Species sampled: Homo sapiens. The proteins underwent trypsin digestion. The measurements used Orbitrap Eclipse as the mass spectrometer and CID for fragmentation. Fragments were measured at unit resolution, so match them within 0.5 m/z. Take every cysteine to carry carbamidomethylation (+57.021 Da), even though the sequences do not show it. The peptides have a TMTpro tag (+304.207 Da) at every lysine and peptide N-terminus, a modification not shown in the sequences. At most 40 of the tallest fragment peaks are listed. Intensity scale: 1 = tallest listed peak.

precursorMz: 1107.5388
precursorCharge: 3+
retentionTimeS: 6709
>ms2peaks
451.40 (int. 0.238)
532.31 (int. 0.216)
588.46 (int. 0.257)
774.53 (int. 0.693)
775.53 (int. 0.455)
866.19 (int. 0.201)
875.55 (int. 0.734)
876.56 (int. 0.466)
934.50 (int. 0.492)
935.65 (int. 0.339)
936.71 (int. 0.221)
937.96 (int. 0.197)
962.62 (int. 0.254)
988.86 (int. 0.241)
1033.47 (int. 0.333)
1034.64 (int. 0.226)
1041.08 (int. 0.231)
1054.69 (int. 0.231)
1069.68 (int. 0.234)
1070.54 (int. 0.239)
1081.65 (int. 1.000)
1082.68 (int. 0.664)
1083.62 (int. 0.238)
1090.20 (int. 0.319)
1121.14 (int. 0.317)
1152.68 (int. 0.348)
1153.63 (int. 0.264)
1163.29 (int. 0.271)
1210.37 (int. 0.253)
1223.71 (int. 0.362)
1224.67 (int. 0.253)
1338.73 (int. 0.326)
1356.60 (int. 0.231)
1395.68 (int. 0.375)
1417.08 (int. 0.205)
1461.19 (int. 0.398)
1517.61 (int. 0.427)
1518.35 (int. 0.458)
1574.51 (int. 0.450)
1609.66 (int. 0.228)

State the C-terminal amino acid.
Arginine, symbol R.

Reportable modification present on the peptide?
No, nothing to report.

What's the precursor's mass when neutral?
Take the m/z, subtract 1.00728, multiply what remains by 3, and you get 3319.595 Da.

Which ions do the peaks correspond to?
1081.65: y8; 875.55: b6; 774.53: y6 or b5; 1082.68: y8 13C; 934.50: y7; 876.56: b6 13C; 1517.61: b24++; 1223.71: y10; 1152.68: y9; 935.65: y7 13C; 1338.73: y11; 1153.63: y9 13C; 588.46: b3; 1224.67: y10 13C; 988.86: y16++; 1069.68: b8-H2O; 532.31: y4; 1417.08: y24++; 937.96: y15++

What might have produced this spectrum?
ALVSVTPDEETYDEEDAAFCLEMLLR
Confidence: very high
Also possible: none